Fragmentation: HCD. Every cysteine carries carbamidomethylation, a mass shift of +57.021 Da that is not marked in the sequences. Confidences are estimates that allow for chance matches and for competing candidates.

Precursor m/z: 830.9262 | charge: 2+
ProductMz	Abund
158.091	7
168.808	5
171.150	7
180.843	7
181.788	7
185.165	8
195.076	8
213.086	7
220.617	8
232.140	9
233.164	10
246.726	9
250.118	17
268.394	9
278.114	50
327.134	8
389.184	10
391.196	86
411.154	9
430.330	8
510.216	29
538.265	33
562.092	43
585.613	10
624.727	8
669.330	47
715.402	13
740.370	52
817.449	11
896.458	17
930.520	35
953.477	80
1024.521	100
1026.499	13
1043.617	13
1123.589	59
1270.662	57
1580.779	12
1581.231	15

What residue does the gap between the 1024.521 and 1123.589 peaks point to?
The match is valine (V): gap 99.068, residue mass 99.068.

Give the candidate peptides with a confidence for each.
1. NYLFVAGGVAPAGPDGR | 0.99

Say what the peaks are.
158.091 is y1-NH3+ | 213.086 is int(PD) | 232.140 is y2+ | 250.118 is a2+ | 278.114 is b2+ | 391.196 is b3+ | 538.265 is b4+ | 669.330 is y7+ | 740.370 is y8+ | 896.458 is y10+ | 953.477 is y11+ | 1024.521 is y12+ | 1123.589 is y13+ | 1270.662 is y14+

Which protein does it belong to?
Kelch repeat and BTB domain-containing protein 11 (KBTBD11, O94819), residues 359 to 375.